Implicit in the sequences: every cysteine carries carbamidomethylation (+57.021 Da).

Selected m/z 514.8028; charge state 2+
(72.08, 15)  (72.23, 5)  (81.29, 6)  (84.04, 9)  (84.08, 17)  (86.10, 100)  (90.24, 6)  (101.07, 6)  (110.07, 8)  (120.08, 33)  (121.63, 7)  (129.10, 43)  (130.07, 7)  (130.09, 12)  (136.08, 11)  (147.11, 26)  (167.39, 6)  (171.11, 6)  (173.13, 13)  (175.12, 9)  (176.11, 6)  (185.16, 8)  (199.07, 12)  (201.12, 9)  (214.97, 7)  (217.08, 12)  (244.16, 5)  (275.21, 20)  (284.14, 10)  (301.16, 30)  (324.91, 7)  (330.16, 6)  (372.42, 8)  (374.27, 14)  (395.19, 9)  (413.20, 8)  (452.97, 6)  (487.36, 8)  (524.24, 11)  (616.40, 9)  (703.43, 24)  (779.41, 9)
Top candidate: [Gln->pyro-Glu]-QTLSEIVKK
Confidence: very strong, 99%
Close rivals: none
Chemical formula: C46H81N11O15 | Theoretical neutral mass: 1027.5914 Da | Mass error: -0.3 ppm | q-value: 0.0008 | Protein: Peptidase M24 domain-containing protein (ASPBRDRAFT_210969, A0A1L9U6A5) | Stretches of unproven order: Q1-L3
What each peak is: y1 (147.11) | y2 (275.21) | y3 (374.27) | y4 (487.36) | y5 (616.40) | y6 (703.43) | b4 (413.20) | y1-H2O (129.10) | y1-NH3 (130.09) | b4-H2O (395.19) | b5-H2O (524.24) | a1 (84.04) | internal-LS-CO (173.13) | internal-SE-H2O (199.07) | internal-LS (201.12) | internal-SE (217.08) | internal-LSE (330.16) | imm V (72.08) | imm K-NH3 (84.08) | imm L/I (86.10) | imm Q (101.07)

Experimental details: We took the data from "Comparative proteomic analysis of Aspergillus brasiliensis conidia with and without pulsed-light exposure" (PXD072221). The sample originates from Aspergillus brasiliensis CBS 101740. Experimental condition: strain: CBS 101740; material: conidia; treatment: pulsed light; dose: 1.24 J/cm2. Protease: trypsin. Spectra were acquired on Q Exactive HF.